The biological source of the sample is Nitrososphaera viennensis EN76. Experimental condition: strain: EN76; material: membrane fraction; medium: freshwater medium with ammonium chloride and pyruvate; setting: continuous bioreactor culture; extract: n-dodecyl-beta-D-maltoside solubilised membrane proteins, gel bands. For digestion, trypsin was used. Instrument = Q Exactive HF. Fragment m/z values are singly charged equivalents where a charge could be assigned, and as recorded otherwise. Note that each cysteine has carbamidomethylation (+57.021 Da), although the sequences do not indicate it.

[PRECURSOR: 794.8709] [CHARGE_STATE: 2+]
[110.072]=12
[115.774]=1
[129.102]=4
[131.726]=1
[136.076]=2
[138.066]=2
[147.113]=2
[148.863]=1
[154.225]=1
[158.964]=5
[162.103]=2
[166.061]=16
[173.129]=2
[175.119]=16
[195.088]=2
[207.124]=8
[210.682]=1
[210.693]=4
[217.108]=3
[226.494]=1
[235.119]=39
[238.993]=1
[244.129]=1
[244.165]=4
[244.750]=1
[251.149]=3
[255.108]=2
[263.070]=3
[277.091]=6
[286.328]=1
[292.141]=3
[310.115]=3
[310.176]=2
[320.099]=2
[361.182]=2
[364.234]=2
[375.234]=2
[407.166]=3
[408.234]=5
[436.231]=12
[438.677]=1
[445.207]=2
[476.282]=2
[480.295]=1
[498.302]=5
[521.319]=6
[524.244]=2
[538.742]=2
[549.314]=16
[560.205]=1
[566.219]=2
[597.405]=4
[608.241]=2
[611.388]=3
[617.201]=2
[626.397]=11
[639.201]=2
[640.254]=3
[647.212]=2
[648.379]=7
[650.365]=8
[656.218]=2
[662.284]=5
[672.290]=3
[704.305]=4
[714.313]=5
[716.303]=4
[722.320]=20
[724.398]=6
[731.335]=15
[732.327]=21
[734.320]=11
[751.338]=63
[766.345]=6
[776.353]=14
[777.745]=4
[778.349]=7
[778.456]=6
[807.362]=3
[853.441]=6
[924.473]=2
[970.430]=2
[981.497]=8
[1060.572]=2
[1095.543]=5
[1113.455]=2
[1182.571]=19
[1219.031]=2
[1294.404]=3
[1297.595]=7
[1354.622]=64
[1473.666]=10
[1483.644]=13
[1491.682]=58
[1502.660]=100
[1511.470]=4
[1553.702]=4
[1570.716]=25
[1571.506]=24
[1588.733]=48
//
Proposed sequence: PHGDSNGAETFTSIR (very strong)
Mods: none
Chemical formula: C66H101N21O25
Precursor mass error: -0.3 ppm
Intensity explained: 37%
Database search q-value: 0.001
Specificity: one end was not made by the enzyme
Order not fixed by the main ion series: T10-F11, S13-I14
Peak labels: 175.119: y1 +R, 375.234: y3 +SI, 476.282: y4 +T, 724.398: y6 +TF, 853.441: y7 +E, 924.473: y8 +A, 981.497: y9 +G, 1095.543: y10 +N, 1182.571: y11 +S, 1297.595: y12 +D, 1354.622: y13 +G, 1491.682: y14 +H, 235.119: b2 +PH, 292.141: b3 +G, 407.166: b4 +D, 608.241: b6 +SN, 1113.455: b11, 1473.666: y14-H2O, 217.108: b2-H2O, 207.124: a2, 1588.733: parent, 310.115: int. HGD, 110.072: H immonium